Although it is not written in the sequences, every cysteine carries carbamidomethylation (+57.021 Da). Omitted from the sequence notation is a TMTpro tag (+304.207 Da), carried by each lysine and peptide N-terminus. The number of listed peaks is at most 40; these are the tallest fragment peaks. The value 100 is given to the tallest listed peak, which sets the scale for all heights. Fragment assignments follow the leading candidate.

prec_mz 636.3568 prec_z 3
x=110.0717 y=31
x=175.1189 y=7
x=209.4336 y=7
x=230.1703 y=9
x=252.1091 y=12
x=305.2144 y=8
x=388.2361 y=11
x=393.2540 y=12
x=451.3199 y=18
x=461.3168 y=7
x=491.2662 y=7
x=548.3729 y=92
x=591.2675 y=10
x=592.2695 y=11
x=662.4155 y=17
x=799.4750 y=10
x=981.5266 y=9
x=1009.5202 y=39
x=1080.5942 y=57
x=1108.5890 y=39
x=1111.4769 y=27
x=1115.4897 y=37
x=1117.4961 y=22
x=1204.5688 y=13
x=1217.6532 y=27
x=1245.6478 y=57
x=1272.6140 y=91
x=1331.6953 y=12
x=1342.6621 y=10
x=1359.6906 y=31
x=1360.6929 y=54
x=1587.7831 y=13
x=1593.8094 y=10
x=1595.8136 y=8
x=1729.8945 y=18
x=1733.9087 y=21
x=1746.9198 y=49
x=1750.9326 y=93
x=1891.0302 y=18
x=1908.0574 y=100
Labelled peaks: 451.3199 (y1+), 548.3729 (y2+), 662.4155 (y3+), 799.4750 (y4+), 461.3168 (b1+), 1009.5202 (b5+), 1108.5890 (b6+), 1245.6478 (b7+), 1359.6906 (b8+), 1342.6621 (b8-NH3+), 981.5266 (a5+), 1080.5942 (a6+), 1217.6532 (a7+), 1331.6953 (a8+), 110.0717 (imm H), 305.2144 (intact tag)
Putative peptide: RPYCQVHNPK, probability 99%
PTMs: only the fixed ones; Molecular formula: C72[13C]14H137N21[15N]4O21S; Bond coverage: 6 of 9; Protein match: Nebulin-related-anchoring protein-like (LOC103055167, A0A9F2RCD1); Residues: 51-60; Protein's organism: Python bivittatus; Neutral mass: 1906.049 Da

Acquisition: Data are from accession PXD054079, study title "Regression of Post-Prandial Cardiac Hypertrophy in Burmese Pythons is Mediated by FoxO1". Organism: Python bivittatus. Recorded for this sample: material: heart ventricle tissue; mixed: pooled feeding timepoints (TMT multiplex). The peptides come from proteins digested with trypsin. The spectra were recorded on Q Exactive HF-X. The software merged each recognised isotope cluster into one peak at charge 1.